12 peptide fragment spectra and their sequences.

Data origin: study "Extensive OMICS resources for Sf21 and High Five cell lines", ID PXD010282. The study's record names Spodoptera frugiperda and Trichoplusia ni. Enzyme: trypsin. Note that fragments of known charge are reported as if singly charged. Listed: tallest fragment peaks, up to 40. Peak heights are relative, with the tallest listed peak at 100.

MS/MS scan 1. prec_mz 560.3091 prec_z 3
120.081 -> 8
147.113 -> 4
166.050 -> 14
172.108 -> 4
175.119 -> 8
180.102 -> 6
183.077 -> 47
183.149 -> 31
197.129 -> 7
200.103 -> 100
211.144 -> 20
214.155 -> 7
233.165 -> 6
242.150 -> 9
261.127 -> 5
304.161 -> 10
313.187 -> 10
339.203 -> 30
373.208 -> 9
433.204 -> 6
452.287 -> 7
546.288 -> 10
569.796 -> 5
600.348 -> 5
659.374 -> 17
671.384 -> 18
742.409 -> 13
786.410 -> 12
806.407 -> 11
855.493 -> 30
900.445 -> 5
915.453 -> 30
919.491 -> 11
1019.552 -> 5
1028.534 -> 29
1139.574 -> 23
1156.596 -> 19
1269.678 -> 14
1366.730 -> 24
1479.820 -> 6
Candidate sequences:
  AQLPLQIEDAARPEK	high, 99%
Assignments: 147.113 -> y1 | 172.108 -> a2 | 183.077 -> b2-NH3 | 183.149 -> internal LP-CO | 200.103 -> b2 | 211.144 -> internal LP | 214.155 -> internal QL-CO | 242.150 -> internal QL | 313.187 -> b3 | 339.203 -> internal QLP | 373.208 -> y3 | 452.287 -> internal QLPL | 569.796 -> y10-H2O++ | 600.348 -> y5 | 671.384 -> y6 | 786.410 -> y7 | 915.453 -> y8 | 1028.534 -> y9 | 1139.574 -> y10-NH3 | 1156.596 -> y10 | 1269.678 -> y11 | 1366.730 -> y12 | 1479.820 -> y13

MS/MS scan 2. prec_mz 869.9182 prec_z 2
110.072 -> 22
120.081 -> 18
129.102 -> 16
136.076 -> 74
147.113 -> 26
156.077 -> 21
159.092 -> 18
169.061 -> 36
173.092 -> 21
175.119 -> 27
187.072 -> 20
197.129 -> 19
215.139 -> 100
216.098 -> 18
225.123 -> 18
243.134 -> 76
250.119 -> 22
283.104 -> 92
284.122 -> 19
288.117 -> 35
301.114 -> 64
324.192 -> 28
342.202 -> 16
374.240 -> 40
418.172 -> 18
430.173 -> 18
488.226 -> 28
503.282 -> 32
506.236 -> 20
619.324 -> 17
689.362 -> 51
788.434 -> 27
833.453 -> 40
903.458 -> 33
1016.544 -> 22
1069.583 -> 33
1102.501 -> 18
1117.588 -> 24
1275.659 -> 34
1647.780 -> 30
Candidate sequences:
  EGNYGTTLDVWENLK	high, 99%
Assignments: 129.102 -> y1-H2O | 136.076 -> imm. Y | 147.113 -> y1 | 159.092 -> imm. W | 169.061 -> b2-H2O | 187.072 -> b2 | 197.129 -> internal TL-H2O | 215.139 -> internal TL | 283.104 -> b3-H2O | 301.114 -> b3 | 374.240 -> y3 | 430.173 -> internal WEN | 503.282 -> y4 | 689.362 -> y5 | 788.434 -> y6 | 903.458 -> y7 | 1016.544 -> y8 | 1117.588 -> y9 | 1275.659 -> y11

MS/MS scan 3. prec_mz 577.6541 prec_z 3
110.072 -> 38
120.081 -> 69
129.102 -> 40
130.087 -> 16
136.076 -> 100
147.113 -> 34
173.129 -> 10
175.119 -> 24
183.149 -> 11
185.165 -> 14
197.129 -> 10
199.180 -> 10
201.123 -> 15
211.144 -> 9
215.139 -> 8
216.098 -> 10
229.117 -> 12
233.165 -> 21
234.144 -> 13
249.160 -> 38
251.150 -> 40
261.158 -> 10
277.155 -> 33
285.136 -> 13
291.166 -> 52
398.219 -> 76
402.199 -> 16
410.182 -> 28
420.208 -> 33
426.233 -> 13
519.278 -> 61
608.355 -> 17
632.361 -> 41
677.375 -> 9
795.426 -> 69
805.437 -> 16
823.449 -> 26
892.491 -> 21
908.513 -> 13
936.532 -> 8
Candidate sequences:
  LHFPLSQIYIVEGSK	high, 99%
Assignments: 110.072 -> imm. H | 120.081 -> imm. F | 129.102 -> y1-H2O | 130.087 -> y1-NH3 | 136.076 -> imm. Y | 147.113 -> y1 | 173.129 -> internal LS-CO | 183.149 -> internal PL-CO | 201.123 -> internal LS | 211.144 -> internal PL | 216.098 -> internal SQ | 229.117 -> internal VE | 234.144 -> y2 | 249.160 -> internal IY-CO | 251.150 -> b2 | 277.155 -> internal IY | 285.136 -> internal HF | 291.166 -> y3 | 398.219 -> b3 | 402.199 -> y4-H2O | 420.208 -> y4 | 426.233 -> internal PLSQ | 519.278 -> y5 | 608.355 -> b5 | 632.361 -> y6 | 677.375 -> b6-H2O | 795.426 -> y7 | 805.437 -> b7-H2O | 823.449 -> b7 | 908.513 -> y8 | 936.532 -> b8

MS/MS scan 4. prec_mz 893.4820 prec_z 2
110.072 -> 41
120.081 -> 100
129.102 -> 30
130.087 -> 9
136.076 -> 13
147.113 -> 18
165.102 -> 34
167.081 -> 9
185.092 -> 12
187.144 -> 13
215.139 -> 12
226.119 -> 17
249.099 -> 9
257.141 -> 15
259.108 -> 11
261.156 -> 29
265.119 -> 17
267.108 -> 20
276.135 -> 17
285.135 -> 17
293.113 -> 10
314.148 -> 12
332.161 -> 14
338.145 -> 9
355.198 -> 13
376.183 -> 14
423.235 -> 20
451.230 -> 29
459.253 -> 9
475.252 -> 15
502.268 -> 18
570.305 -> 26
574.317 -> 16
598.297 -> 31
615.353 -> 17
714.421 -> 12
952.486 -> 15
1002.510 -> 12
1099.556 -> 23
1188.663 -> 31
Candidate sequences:
  IAEHFPSAVFIVVDNK	high, 99%
Assignments: 110.072 -> imm. H | 120.081 -> imm. F | 129.102 -> y1-H2O | 130.087 -> y1-NH3 | 147.113 -> y1 | 167.081 -> internal PS-H2O | 185.092 -> internal PS | 249.099 -> internal EH-H2O | 257.141 -> internal HF-CO | 261.156 -> y2 | 267.108 -> internal EH | 285.135 -> internal HF | 314.148 -> internal FPS-H2O | 332.161 -> internal FPS | 338.145 -> internal AEH | 355.198 -> internal PSAV | 376.183 -> y3 | 423.235 -> a4 | 451.230 -> b4 | 475.252 -> y4 | 502.268 -> internal PSAVF | 570.305 -> a5 | 574.317 -> y5 | 598.297 -> b5 | 615.353 -> internal PSAVFI | 952.486 -> b9 | 1099.556 -> b10 | 1188.663 -> y11

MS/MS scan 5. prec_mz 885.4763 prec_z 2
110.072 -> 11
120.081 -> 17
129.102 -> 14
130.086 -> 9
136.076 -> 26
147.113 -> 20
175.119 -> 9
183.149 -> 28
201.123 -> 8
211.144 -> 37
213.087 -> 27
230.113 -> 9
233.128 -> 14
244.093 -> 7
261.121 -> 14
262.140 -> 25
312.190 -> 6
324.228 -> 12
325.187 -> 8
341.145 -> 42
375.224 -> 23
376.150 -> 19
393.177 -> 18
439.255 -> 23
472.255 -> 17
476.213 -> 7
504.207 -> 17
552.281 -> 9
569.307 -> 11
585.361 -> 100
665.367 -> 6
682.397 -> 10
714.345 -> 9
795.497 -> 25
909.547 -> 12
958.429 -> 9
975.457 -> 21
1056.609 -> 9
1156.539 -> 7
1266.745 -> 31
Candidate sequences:
  YPDQPLFNPIPLLDK	high, 99%
Assignments: 120.081 -> imm. F | 129.102 -> y1-H2O | 130.086 -> y1-NH3 | 136.076 -> imm. Y | 147.113 -> y1 | 183.149 -> internal PL-CO | 211.144 -> internal PL | 213.087 -> internal PD | 233.128 -> a2 | 244.093 -> internal DQ | 261.121 -> b2 | 262.140 -> y2 | 324.228 -> internal IPL | 325.187 -> internal NPI | 341.145 -> internal PDQ | 375.224 -> y3 | 376.150 -> b3 | 439.255 -> internal PLLD | 472.255 -> internal PLFN | 476.213 -> a4 | 504.207 -> b4 | 569.307 -> internal PLFNP | 585.361 -> y5 | 682.397 -> internal PLFNPI | 714.345 -> b6 | 795.497 -> y7 | 909.547 -> y8 | 958.429 -> b8-NH3 | 975.457 -> b8 | 1056.609 -> y9 | 1266.745 -> y11

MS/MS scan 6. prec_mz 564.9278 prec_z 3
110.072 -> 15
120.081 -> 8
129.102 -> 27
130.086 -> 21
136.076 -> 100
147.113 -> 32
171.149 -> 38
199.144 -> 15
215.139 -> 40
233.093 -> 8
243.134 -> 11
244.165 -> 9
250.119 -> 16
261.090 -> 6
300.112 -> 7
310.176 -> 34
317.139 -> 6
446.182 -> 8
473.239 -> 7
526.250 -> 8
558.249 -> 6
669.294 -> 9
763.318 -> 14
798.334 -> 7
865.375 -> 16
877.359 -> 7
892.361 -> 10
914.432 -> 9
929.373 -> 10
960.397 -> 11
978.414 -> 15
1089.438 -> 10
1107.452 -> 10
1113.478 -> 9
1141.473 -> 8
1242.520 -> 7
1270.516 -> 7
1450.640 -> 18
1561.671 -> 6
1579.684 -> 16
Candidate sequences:
  LEC[+57.0215]RPYADNTYYK	fairly high, 90%
Assignments: 129.102 -> y1-H2O | 130.086 -> y1-NH3 | 136.076 -> imm. Y | 147.113 -> y1 | 215.139 -> a2 | 243.134 -> b2 | 310.176 -> y2 | 317.139 -> internal C[+57.0215]R | 446.182 -> internal EC[+57.0215]R | 473.239 -> y3 | 1450.640 -> y11 | 1561.671 -> y12-H2O | 1579.684 -> y12

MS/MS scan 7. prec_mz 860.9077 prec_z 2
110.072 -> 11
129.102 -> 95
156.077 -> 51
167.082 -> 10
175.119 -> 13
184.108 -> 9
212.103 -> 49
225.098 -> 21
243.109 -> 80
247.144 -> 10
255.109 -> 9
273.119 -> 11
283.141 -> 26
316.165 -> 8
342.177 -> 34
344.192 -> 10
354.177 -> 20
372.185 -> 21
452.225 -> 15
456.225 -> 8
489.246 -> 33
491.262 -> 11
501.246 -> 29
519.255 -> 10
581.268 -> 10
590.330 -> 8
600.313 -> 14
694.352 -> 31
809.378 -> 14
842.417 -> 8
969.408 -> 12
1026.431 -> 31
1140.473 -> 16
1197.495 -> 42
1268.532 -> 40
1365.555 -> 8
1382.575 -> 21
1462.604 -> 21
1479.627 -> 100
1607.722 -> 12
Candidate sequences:
  LKPNAGNGC[+57.0215]DLENYR	high, 99%
Assignments: 175.119 -> y1 | 243.109 -> internal NAG | 283.141 -> internal PNA | 452.225 -> y3 | 581.268 -> y4 | 694.352 -> y5 | 809.378 -> y6 | 969.408 -> y7 | 1026.431 -> y8 | 1140.473 -> y9 | 1197.495 -> y10 | 1268.532 -> y11 | 1365.555 -> y12-NH3 | 1382.575 -> y12 | 1462.604 -> y13-NH3 | 1479.627 -> y13 | 1607.722 -> y14

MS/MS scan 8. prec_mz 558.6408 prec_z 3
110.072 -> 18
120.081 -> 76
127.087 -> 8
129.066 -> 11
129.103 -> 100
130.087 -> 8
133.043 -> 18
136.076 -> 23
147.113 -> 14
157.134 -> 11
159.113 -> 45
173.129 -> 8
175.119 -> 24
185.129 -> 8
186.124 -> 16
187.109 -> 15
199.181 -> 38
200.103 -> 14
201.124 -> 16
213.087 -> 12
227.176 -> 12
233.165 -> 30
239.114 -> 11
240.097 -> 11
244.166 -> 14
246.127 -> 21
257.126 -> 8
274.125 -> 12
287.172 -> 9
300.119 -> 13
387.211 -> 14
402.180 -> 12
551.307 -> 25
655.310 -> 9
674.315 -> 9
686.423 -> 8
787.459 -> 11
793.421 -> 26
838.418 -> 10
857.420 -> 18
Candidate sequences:
  LIC[+57.0215]LQC[+57.0215]VTGSGLKPK	fairly high, 90%
Assignments: 129.103 -> y1-H2O | 130.087 -> y1-NH3 | 133.043 -> imm. C(cam) | 147.113 -> y1 | 199.181 -> a2 | 227.176 -> b2 | 244.166 -> y2 | 387.211 -> b3 | 686.423 -> y7 | 787.459 -> y8

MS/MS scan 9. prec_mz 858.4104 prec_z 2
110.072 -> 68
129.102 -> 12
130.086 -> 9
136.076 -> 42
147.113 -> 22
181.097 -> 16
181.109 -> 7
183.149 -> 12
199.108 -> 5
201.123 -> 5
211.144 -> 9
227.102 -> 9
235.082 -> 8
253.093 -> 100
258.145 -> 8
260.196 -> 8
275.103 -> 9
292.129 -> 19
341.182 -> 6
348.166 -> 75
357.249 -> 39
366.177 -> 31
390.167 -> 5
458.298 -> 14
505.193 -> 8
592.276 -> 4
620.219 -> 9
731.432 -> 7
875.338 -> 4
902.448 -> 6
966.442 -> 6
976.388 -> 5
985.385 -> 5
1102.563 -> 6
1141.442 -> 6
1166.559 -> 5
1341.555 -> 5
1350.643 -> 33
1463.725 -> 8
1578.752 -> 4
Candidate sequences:
  HDLPEYDDSSVTPLK	high, 99%
Assignments: 110.072 -> imm. H | 129.102 -> y1-H2O | 130.086 -> y1-NH3 | 136.076 -> imm. Y | 147.113 -> y1 | 181.097 -> internal TP-H2O | 183.149 -> internal LP-CO | 199.108 -> internal TP | 201.123 -> internal VT | 211.144 -> internal LP | 227.102 -> internal PE | 235.082 -> b2-H2O | 253.093 -> b2 | 260.196 -> y2 | 348.166 -> b3-H2O | 357.249 -> y3 | 366.177 -> b3 | 390.167 -> internal PEY | 458.298 -> y4 | 505.193 -> internal PEYD | 592.276 -> b5 | 620.219 -> internal PEYDD | 731.432 -> y7 | 985.385 -> b8 | 1141.442 -> b10-H2O | 1341.555 -> b12-H2O | 1350.643 -> y12 | 1463.725 -> y13 | 1578.752 -> y14

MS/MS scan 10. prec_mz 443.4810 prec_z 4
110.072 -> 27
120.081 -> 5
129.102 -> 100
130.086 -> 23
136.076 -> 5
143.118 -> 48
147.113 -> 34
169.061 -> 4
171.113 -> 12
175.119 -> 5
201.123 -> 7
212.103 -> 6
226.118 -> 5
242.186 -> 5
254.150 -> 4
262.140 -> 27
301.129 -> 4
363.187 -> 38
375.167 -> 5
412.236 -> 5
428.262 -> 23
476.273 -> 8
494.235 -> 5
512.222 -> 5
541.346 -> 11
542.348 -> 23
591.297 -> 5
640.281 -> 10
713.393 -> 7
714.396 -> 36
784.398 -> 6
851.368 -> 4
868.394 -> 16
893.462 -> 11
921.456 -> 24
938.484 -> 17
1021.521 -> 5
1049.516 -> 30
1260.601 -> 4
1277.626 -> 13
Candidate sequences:
  EGLKPNYHQLDITDK	fairly high, 90%
Assignments: 110.072 -> imm. H | 129.102 -> y1-H2O | 130.086 -> y1-NH3 | 136.076 -> imm. Y | 147.113 -> y1 | 169.061 -> b2-H2O | 254.150 -> b5-H2O++ | 262.140 -> y2 | 363.187 -> y3 | 375.167 -> internal PNY | 476.273 -> y4 | 494.235 -> internal HQLD | 512.222 -> internal PNYH | 591.297 -> y5 | 640.281 -> internal PNYHQ | 784.398 -> b7-H2O | 921.456 -> b8-H2O | 1049.516 -> b9-H2O | 1277.626 -> b11-H2O

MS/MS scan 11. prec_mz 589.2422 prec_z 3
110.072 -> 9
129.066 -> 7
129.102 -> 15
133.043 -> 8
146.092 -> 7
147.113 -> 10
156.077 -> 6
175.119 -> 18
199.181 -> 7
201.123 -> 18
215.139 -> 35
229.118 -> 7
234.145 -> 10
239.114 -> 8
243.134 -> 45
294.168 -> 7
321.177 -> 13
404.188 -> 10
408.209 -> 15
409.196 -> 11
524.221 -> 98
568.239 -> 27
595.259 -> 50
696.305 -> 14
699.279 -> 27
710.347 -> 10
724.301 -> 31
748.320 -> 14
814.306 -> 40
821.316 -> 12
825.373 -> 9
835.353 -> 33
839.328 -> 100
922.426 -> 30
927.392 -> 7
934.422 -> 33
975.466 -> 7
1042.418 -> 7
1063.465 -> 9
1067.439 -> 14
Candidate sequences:
  RHDDAEDLDMC[+57.0215]SSSK	high, 99%
Assignments: 110.072 -> imm. H | 129.102 -> y1-H2O | 133.043 -> imm. C(cam) | 147.113 -> y1 | 201.123 -> internal DL-CO | 229.118 -> internal DL | 234.145 -> y2 | 294.168 -> b2 | 321.177 -> y3 | 408.209 -> y4 | 409.196 -> b3 | 524.221 -> b4 | 568.239 -> y5 | 595.259 -> b5 | 696.305 -> a6 | 699.279 -> y6 | 724.301 -> b6 | 814.306 -> y7 | 821.316 -> b7-H2O | 839.328 -> b7 | 927.392 -> y8 | 1042.418 -> y9 | 1067.439 -> b9

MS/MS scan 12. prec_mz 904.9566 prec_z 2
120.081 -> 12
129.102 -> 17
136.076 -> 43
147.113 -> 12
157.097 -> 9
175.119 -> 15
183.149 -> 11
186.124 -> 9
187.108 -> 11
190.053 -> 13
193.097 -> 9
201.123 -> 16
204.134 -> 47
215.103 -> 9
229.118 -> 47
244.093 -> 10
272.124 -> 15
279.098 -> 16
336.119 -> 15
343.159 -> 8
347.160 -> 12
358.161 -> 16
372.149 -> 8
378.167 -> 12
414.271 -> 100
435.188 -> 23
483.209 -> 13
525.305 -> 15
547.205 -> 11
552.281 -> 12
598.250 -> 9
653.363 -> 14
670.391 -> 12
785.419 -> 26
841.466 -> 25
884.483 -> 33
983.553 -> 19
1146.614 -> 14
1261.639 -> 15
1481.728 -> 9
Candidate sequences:
  IDVGYDYVVDQQPIGK	high, 99%
Assignments: 129.102 -> y1-H2O | 136.076 -> imm. Y | 147.113 -> y1 | 157.097 -> internal VG | 186.124 -> y2-H2O | 187.108 -> y2-NH3 | 201.123 -> a2 | 204.134 -> y2 | 215.103 -> internal DV | 229.118 -> b2 | 244.093 -> internal DQ | 272.124 -> internal DVG | 279.098 -> internal YD | 336.119 -> internal GYD | 343.159 -> internal VDQ | 372.149 -> internal DQQ | 378.167 -> internal DYV | 414.271 -> y4 | 435.188 -> internal DVGY | 525.305 -> y5-NH3 | 653.363 -> y6-NH3 | 670.391 -> y6 | 785.419 -> y7 | 884.483 -> y8 | 983.553 -> y9 | 1146.614 -> y10 | 1261.639 -> y11 | 1481.728 -> y13